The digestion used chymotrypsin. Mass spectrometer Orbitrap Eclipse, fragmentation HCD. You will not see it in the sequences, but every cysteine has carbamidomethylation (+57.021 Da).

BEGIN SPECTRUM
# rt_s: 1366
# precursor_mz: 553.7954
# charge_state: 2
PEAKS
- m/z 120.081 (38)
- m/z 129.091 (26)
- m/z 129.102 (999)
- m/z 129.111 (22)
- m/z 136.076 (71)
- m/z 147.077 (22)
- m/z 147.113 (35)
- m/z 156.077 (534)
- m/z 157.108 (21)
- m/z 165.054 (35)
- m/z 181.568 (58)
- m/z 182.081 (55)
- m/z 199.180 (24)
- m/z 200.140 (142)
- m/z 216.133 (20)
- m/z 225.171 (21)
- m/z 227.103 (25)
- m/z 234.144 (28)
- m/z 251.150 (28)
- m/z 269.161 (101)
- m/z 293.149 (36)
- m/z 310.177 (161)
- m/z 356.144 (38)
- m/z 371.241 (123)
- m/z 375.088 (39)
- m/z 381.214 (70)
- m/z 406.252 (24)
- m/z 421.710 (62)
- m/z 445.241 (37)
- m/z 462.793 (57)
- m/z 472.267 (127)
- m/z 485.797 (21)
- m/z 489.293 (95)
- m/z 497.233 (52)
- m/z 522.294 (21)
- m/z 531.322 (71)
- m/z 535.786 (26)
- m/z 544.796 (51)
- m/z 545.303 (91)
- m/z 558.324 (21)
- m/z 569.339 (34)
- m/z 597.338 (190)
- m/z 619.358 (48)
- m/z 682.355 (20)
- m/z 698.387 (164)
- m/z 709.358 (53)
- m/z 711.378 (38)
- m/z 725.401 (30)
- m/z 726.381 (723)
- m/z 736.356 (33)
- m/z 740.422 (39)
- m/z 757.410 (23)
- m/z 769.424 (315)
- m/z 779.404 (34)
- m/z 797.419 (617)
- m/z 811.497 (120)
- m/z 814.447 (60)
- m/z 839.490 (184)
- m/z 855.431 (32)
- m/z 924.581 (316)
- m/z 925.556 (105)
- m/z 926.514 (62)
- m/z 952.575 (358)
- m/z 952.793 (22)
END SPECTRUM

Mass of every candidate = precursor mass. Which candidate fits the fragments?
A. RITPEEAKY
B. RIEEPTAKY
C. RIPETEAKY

Candidate A. The matched b and y ions number 8 for A, 5 for B and 6 for C.

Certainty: 0.99
Peak annotations:
b6: 726.38
b7: 797.42
a7: 769.42
b5: 597.34
a6: 698.39
y2: 310.18
b3: 371.24
immonium Y: 136.08
y3: 381.21
y1: 182.08
b6-NH3: 709.36
precursor-H2O++: 544.80
internal PEE: 356.14
y2-NH3: 293.15
b7-H2O: 779.40
a5: 569.34
y6: 736.36